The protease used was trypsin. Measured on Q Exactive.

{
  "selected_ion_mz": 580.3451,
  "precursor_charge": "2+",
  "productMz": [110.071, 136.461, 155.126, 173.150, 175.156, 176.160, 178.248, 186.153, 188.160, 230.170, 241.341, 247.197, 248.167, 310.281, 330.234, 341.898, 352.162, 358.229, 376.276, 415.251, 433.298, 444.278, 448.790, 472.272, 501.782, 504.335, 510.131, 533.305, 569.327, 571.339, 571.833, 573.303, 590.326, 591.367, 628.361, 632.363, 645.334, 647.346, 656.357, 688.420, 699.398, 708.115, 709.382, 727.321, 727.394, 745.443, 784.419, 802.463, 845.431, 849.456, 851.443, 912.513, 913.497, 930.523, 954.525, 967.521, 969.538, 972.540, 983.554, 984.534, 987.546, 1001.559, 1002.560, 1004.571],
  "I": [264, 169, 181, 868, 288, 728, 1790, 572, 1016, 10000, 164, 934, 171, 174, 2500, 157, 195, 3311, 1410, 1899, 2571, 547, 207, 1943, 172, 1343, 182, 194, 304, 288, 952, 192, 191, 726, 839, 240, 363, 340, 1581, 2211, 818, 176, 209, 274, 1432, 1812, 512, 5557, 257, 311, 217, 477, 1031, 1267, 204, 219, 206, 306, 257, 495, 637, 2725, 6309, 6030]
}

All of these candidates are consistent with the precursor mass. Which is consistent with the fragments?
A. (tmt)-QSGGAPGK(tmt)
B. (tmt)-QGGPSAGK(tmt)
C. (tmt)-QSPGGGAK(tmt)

B: (tmt)-QGGPSAGK(tmt). Matching b and y ions: 6 for A, 14 for B and 6 for C.

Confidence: 0.99
Marked peaks: 376.276 = y1; 433.298 = y2; 504.335 = y3; 591.367 = y4; 688.420 = y5; 745.443 = y6; 802.463 = y7; 358.229 = b1; 415.251 = b2; 472.272 = b3; 569.327 = b4; 656.357 = b5; 727.394 = b6; 784.419 = b7; 709.382 = b6-H2O; 330.234 = a1; 444.278 = a3; 628.361 = a5; 699.398 = a6; 571.339 = prec-H2O^2+; 571.833 = prec-NH3^2+; 230.170 = whole tag